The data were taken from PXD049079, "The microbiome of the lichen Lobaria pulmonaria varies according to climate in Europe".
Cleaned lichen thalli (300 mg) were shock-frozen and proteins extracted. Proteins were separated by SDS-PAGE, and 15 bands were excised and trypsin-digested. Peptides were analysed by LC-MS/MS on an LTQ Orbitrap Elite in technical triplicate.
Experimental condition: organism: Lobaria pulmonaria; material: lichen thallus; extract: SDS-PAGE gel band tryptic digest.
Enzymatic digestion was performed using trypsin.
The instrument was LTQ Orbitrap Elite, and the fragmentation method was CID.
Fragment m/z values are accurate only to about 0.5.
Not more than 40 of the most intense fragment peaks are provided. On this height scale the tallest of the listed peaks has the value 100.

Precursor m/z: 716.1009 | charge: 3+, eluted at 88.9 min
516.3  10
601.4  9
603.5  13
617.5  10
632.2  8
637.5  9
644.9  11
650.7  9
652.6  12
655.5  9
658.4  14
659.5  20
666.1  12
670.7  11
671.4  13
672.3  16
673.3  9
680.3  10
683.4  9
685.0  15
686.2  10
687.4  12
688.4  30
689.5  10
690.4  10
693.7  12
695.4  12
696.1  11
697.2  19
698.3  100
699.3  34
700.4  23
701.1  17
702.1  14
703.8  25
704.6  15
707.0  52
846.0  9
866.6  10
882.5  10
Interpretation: IVSGVPEAIPVVGVLISDLLR - about even
Explained peaks: 707.0 is b15-18(2+) | 659.5 is b14(2+) | 603.5 is y5 | 516.3 is y4 | 866.6 is b9 | 846.0 is y16(2+)